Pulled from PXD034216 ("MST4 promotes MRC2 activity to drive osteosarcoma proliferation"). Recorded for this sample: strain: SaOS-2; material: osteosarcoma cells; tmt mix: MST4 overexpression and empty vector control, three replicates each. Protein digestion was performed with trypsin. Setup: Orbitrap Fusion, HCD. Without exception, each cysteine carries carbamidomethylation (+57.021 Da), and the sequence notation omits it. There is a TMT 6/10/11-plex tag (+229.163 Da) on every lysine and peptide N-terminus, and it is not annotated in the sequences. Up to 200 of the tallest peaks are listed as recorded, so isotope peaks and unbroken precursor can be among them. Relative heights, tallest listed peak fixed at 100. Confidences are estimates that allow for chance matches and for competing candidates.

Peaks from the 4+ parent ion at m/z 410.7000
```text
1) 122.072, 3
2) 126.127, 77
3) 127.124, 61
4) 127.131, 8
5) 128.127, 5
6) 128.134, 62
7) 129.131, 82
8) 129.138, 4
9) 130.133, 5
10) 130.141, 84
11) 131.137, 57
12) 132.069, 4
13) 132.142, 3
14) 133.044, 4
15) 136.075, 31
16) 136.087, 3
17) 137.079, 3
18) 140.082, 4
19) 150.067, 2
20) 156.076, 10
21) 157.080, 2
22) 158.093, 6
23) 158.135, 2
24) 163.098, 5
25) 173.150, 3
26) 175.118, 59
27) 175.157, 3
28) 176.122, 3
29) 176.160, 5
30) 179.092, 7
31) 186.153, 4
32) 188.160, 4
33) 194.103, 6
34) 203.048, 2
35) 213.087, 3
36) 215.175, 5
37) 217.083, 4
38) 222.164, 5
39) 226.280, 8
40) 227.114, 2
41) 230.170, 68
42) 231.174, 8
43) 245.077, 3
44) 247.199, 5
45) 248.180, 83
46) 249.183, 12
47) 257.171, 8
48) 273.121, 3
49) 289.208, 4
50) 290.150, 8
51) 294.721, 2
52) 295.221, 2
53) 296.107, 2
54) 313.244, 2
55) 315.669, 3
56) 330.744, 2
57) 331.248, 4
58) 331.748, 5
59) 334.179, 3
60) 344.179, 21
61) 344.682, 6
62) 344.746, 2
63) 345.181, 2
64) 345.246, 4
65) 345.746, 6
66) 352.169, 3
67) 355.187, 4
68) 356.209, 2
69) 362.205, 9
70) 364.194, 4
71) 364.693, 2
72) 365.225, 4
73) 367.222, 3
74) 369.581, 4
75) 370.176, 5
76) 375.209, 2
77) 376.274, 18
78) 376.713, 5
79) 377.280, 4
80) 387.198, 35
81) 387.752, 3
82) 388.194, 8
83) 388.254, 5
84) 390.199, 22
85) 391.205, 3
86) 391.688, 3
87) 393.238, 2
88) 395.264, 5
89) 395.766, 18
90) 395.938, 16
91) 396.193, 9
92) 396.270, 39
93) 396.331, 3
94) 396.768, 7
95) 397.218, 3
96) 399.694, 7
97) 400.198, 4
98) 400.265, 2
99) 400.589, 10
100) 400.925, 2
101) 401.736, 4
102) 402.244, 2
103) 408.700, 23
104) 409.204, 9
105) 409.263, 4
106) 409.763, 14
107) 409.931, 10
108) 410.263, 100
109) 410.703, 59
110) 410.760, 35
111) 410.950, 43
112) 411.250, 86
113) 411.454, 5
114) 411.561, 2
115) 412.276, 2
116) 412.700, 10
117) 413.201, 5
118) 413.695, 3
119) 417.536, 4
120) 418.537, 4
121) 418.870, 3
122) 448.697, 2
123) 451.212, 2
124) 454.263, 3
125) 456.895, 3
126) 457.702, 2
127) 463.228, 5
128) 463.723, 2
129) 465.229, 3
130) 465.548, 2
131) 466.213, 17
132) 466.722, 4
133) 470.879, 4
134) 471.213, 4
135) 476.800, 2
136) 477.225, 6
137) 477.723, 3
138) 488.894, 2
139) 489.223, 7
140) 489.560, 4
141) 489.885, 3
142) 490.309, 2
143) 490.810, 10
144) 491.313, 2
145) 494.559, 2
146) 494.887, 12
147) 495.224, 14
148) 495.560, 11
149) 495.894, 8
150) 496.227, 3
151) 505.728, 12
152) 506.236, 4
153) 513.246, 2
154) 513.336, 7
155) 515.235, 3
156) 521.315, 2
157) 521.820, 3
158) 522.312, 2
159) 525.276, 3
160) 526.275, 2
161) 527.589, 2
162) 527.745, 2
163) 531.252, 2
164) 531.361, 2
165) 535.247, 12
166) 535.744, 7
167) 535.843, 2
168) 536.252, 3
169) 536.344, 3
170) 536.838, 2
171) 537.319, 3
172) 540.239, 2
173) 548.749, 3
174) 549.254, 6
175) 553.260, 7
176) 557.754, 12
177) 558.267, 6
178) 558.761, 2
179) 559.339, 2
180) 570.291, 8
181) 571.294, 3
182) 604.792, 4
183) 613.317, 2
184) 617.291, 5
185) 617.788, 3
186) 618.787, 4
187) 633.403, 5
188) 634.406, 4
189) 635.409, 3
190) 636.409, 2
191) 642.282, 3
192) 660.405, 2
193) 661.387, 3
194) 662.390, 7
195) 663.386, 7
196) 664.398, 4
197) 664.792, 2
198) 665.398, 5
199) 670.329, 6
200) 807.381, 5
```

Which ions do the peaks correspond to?
tag reporter 126.127, tag reporter 127.124, tag reporter 127.131, tag reporter 128.127, tag reporter 128.134, tag reporter 129.131, tag reporter 129.138, tag reporter 130.133, tag reporter 130.141, tag reporter 131.137, tag reporter 13C 132.142, Imm-C(cam) 133.044, Imm-Y 136.075, Imm-Y 13C 137.079, y1-NH3 158.093, y1 175.118, y1 13C 176.122, y3++ 194.103, whole tag 230.170, whole tag 13C 231.174, y2-NH3 273.121, y2 290.150, y5++ 315.669, y6++ 344.179, y6++ 13C 344.682, y6++ 13C2 345.181, b3++ 355.187, a1 362.205, y3-NH3 370.176, y3 387.198, b1 390.199, b1 13C 391.205, y7-H2O++ 399.694, y7-H2O++ 13C 400.198, y7++ 408.700, y7++ 13C 409.204, parent++++ 410.703, parent++++ 13C 410.950, b4++ 412.700, b4++ 13C 413.201, y10+++ 417.536, y8-NH3++ 457.702, y8++ 466.213, b5++ 477.225, b5++ 13C 477.723, b10+++ 489.223, b10+++ 13C 489.560, b6++ 505.728, a2 525.276, a2 13C 526.275, b2-H2O 535.247, b2-H2O 13C 536.252, b7-H2O++ 540.239, b7++ 549.254, b2 553.260, y10-NH3++ 617.291, y10-NH3++ 13C 617.788, b8-NH3++ 618.787, y6-NH3 670.329, b4-NH3 807.381

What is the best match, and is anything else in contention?
CYRDEGSRPDR
Estimated confidence: confident, 99%
Not ruled out: nothing close

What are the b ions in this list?
b1, b2, b3, b4, b5, b6, b7 and b10.

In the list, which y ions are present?
y1, y2, y3, y5, y6, y7, y8 and y10.

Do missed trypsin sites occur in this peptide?
1, on the C-terminal side of R3.

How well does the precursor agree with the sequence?
Error in ppm: -1.6 (calculated m/z 410.7007).